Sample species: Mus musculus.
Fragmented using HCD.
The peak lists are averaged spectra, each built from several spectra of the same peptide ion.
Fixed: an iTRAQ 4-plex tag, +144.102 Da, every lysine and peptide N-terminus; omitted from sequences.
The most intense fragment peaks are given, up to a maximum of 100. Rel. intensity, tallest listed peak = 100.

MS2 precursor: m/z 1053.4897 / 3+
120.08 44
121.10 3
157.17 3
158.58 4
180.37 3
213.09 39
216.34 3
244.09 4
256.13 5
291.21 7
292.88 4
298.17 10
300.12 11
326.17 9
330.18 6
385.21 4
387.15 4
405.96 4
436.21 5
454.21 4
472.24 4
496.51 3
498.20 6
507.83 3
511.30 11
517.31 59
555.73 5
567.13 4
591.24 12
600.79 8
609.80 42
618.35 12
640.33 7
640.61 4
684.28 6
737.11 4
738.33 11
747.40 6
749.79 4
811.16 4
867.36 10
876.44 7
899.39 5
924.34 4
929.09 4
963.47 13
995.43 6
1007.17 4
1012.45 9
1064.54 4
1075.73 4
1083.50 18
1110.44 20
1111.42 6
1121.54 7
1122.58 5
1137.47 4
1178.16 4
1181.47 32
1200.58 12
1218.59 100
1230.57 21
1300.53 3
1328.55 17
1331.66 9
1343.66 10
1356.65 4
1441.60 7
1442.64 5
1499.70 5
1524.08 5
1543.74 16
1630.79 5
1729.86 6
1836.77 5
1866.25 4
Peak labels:
m/z 120.08: F immonium
m/z 213.09: int(PD)
m/z 244.09: int(GAD)
m/z 256.13: int(PGT)
m/z 291.21: y1
m/z 298.17: int(PSL)
m/z 300.12: int(SPD)
m/z 326.17: int(PDI)
m/z 385.21: int(ISSP)
m/z 387.15: int(EEGA)
m/z 511.30: b4-H3PO4
m/z 517.31: y3
m/z 591.24: b4-H2O
m/z 600.79: y10-H2O 2+
m/z 609.80: y10 2+
m/z 618.35: y4
m/z 640.33: b5-H3PO4
m/z 738.33: b5
m/z 747.40: y5
m/z 867.36: b6
m/z 876.44: y6
m/z 963.47: y7
m/z 995.43: b8
m/z 1012.45: b9-H3PO4
m/z 1064.54: y8
m/z 1083.50: b10-H3PO4
m/z 1110.44: b9
m/z 1111.42: b9 isotope
m/z 1121.54: y9
m/z 1181.47: b10
m/z 1200.58: y10-H2O
m/z 1218.59: y10
m/z 1230.57: b11-H3PO4
m/z 1328.55: b11
m/z 1331.66: y11
m/z 1343.66: b12-H3PO4
m/z 1441.60: b12
m/z 1543.74: y13
m/z 1630.79: y14
Likeliest peptide: S[+79.9663]PSLEEGADAFISSPDIPGTSEETPEK
Posterior probability: 70%
Other possibilities: SPS[+79.9663]LEEGADAFISSPDIPGTSEETPEK 25%
The doubt is over which residue is modified.